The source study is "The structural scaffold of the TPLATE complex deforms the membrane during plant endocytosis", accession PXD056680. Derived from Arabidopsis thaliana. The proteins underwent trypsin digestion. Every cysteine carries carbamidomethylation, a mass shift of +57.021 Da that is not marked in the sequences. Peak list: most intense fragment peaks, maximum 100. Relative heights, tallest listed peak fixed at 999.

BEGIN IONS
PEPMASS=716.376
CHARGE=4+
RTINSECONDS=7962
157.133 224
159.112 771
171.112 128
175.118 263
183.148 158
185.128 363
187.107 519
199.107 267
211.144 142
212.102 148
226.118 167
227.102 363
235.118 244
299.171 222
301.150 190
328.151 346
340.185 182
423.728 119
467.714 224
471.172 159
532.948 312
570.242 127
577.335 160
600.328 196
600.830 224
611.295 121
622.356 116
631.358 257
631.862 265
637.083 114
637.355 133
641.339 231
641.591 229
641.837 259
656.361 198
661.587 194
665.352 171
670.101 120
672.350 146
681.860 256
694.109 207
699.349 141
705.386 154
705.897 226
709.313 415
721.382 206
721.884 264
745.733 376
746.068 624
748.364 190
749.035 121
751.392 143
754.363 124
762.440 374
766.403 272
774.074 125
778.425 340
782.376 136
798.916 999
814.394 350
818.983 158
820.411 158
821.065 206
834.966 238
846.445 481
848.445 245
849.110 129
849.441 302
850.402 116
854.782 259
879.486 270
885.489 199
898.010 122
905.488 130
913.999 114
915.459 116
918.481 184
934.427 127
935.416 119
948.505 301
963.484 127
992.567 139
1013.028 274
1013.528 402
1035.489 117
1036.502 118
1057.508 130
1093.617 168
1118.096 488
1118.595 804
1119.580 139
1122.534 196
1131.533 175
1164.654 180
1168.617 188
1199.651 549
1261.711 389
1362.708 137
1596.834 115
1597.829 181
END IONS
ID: SVNPETPLESLVPHYPQKPEQGFLR (0.99)
Explained intensity: 45%
Bond coverage: 12 of 24
Observed mass: 2861.475 Da
Specificity: one end was not made by the enzyme
Order not shown by the fragments: S1-V2, P4-E5, P7-L8, S10-L11, P13-H14, P16-K18, P19-L24
Fragment assignments:
  798.916 y13^2+
  1118.595 y19^2+ isotope
  159.112 a2
  746.068 y19^3+ isotope
  1199.651 y10
  187.107 b2
  1118.096 y19^2+
  846.445 y7
  1013.528 y17^2+ isotope
  745.733 y19^3+
  328.151 int PET
  532.948 y13^3+
  948.505 y16^2+
  1013.028 y17^2+
  175.118 y1
  854.782 y22^3+
  641.837 y22^4+ 2nd isotope
  681.860 y11^2+
  848.445 y14^2+
  641.339 y22^4+
  641.591 y22^4+ isotope
  600.830 y10^2+ isotope
  600.328 y10^2+
  301.150 b3
  1168.617 y20^2+
  340.185 int PLE
  1597.829 y13 isotope
  820.411 b8-H2O
  1362.708 y11
  423.728 y7^2+
  1596.834 y13